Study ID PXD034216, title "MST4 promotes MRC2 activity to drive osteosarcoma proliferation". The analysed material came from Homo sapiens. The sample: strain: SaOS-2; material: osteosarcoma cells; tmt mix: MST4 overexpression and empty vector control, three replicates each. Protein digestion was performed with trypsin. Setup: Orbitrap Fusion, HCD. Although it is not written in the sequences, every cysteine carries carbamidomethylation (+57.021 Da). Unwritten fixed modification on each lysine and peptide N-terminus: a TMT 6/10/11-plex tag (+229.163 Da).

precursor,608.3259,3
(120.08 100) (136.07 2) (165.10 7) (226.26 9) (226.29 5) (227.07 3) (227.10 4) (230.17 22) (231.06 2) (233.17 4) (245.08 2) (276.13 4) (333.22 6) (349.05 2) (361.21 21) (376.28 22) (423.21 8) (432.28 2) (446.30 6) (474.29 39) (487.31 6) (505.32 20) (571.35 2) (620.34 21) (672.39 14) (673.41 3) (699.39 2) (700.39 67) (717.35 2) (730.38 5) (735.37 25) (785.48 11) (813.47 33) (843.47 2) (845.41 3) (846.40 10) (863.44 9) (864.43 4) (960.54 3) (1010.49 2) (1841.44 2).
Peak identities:
376.28 y1
505.32 y2
620.34 y3
735.37 y4
863.44 y5
1010.49 y6
361.21 b1
474.29 b2
571.35 b3
700.39 b4
813.47 b5
960.54 b6
487.31 y2-H2O
717.35 y4-H2O
845.41 y5-H2O
846.40 y5-NH3
423.21 y5-H2O^2
333.22 a1
446.30 a2
672.39 a4
785.48 a5
227.07 int DE-H2O
227.10 int PE
245.08 int DE
276.13 int FQ
120.08 immonium F
230.17 tag ion
Candidate: MLPELFQDDEK
Confidence: 0.99
Formula: C76[13C]8H133N15[15N]2O25S
Calculated monoisotopic mass: 1821.9588 Da
Error: -1.6 ppm
Matched intensity: 90%
Backbone bonds with an ion: 10 of 10
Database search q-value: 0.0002
Neutral mass: 1821.956 Da
Order not shown by the fragments: none